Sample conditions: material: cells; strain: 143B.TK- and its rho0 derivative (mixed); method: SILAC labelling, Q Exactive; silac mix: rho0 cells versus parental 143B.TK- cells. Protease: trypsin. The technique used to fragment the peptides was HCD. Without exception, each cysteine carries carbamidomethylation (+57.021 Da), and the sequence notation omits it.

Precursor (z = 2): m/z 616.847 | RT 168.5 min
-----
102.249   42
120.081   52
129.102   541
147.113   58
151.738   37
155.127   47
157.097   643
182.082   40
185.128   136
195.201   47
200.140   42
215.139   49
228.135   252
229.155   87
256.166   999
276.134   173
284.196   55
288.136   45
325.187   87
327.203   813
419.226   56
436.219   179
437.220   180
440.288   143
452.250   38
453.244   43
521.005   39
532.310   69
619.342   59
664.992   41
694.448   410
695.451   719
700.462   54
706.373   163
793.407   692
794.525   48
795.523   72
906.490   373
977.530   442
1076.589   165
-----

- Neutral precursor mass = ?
  1231.679 Da, obtained as 2 × (m/z − 1.00728).

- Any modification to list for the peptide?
  Yes, it has carbamylation on the N-terminus.

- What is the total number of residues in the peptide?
  The peptide has 12 residues.

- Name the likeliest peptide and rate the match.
  (carb)-IVALSSSLSNAK
Chance of being right: 0.99

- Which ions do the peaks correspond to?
  y1 147.113
y4 419.226
y5 532.310
y6 619.342
y7 706.373
y8 793.407
y9 906.490
y10 977.530
y11 1076.589
b1 157.097
b2 256.166
b3 327.203
b4 440.288
y2-H2O 200.140
a1 129.102
internal AL 185.128
internal VAL 284.196

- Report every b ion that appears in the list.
  b1, b2, b3 and b4.

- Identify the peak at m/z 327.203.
  The signal at m/z 327.203 corresponds to b3, namely the first 3 residues (IVA), charge 1+.